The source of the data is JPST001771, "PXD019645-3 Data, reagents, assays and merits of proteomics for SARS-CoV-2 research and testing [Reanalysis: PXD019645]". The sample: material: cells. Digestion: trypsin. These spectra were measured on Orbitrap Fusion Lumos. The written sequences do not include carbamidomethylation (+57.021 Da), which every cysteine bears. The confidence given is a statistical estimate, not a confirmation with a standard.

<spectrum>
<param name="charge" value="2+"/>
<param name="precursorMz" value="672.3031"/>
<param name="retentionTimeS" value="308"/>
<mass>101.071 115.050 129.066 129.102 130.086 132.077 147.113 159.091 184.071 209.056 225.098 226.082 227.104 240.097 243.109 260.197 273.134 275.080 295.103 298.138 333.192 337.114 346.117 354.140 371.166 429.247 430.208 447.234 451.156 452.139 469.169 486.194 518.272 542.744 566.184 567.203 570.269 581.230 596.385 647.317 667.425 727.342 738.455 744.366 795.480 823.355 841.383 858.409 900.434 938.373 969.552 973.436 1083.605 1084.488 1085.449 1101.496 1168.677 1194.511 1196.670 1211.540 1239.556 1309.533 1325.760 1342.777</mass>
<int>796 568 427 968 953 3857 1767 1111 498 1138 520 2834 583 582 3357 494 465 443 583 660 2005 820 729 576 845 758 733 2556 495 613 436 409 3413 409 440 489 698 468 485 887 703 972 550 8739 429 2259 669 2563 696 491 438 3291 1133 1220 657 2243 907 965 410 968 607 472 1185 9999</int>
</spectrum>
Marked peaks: 147.113: y(1) +K, 333.192: y(2) +W, 447.234: y(3) +N, 518.272: y(4) +A, 647.317: y(5) +E, 744.366: y(6) +P, 858.409: y(7) +N, 973.436: y(8) +D, 1101.496: y(9) +Q, 243.109: b(2) +NQ, 371.166: b(3) +Q, 486.194: b(4) +D, 129.102: y(1)-18, 130.086: y(1)-17, 430.208: y(3)-17, 727.342: y(6)-17, 841.383: y(7)-17, 1211.540: y(10)-18, 225.098: b(2)-18, 226.082: b(2)-17, 354.140: b(3)-17, 469.169: b(4)-17, 227.104: internal-PE, 298.138: internal-PEA, 101.071: imm. Q, 159.091: imm. W
Candidate sequences:
1. NQQDNPEANWK: 0.99
Modifications: none
Formula: C56H82N18O21
Calculated monoisotopic mass: 1342.5902 Da
Precursor mass error: +1.1 ppm
Backbone bonds with an ion: 9 of 10
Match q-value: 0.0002
Measured neutral mass: 1342.592 Da
Residues the ladder does not order: N1-Q2